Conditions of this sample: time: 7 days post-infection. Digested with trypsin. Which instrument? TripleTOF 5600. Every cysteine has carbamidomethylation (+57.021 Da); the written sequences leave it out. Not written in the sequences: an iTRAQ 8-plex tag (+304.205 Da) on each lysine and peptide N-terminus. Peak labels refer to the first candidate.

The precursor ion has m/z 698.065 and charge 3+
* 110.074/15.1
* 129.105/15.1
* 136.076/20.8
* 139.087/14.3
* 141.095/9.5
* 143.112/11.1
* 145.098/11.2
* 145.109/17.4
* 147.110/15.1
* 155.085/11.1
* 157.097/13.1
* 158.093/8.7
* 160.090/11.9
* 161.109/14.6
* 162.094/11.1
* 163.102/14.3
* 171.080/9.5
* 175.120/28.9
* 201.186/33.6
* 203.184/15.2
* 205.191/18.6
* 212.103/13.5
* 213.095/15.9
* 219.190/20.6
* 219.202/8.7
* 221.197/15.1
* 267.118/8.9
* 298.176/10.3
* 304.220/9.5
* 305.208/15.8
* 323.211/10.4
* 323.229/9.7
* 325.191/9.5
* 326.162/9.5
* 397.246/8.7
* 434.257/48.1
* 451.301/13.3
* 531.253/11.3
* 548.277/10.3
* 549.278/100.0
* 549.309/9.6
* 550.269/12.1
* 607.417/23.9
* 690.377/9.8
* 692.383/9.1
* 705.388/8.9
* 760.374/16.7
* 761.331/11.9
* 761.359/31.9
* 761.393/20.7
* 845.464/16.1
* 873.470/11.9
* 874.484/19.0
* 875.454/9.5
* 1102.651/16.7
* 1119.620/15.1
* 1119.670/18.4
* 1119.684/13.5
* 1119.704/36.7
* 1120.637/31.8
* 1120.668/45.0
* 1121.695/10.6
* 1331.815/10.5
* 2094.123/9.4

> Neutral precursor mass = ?
Neutral mass = 3 × (m/z − 1.00728) = 2091.173 Da.

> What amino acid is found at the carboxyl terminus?
Arginine (R)

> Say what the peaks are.
y1: 175.12
y2: 607.42
y7: 1120.67
b1: 434.26
b2: 549.28
b4: 760.37
b5: 873.47
y1-17: 158.09
y7-18: 1102.65
precursor-17^3: 692.38
internal PSI: 298.18
internal PNL: 325.19
internal LVPS: 397.25

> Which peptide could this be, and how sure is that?
1) EDPNLVPSITDKR (firm, 99%)

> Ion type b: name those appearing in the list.
b1, b2, b4 and b5.